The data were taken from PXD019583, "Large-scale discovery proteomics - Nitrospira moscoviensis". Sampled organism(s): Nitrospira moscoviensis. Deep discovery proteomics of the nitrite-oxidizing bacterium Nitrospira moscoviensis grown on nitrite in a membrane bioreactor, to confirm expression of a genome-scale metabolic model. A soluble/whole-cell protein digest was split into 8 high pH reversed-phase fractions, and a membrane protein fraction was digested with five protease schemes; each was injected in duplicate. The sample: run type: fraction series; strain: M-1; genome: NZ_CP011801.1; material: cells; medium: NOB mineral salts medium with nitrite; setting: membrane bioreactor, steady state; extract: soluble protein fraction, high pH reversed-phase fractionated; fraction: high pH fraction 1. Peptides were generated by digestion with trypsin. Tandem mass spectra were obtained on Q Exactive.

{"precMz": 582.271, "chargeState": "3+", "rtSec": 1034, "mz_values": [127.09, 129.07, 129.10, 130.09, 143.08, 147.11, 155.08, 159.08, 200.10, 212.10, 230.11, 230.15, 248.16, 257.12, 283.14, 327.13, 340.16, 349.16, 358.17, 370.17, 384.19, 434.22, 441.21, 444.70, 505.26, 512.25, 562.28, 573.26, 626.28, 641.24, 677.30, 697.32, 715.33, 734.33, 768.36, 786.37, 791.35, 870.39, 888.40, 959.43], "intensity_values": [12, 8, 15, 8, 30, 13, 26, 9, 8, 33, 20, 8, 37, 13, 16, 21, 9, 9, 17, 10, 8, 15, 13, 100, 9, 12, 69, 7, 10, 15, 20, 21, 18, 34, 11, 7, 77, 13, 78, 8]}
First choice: AASATGAQGAAPGGN(deam)GAGETK 0.99
Mods: deamidation on N15 | Monoisotopic mass: 1743.8024 Da | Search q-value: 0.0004 | Species: Nitrospira moscoviensis | Order taken from the database: A4-G9, G18-E19
Peaks accounted for: 444.70 [y10^2], 888.40 [y10], 791.35 [y9], 562.28 [y6], 248.16 [y2], 734.33 [y8], 212.10 [b3-H2O], 143.08 [b2], 155.08 [internal PG], 697.32 [b9-H2O], 327.13 [internal PGGN(deam)], 230.11 [b3], 677.30 [y7], 715.33 [b9], 358.17 [internal TGAQ], 283.14 [b4-H2O], 434.22 [y4], 129.10 [y1-H2O], 257.12 [internal GAQ], 147.11 [y1], 441.21 [b6-H2O], 870.39 [y10-H2O], 127.09 [internal PG-CO], 768.36 [b10-H2O], 505.26 [y5], 159.08 [internal AS], 130.09 [y1-NH3], 129.07 [internal GA], 384.19 [b5-H2O], 200.10 [internal AQ], 959.43 [y11], 230.15 [y2-H2O], 786.37 [b10]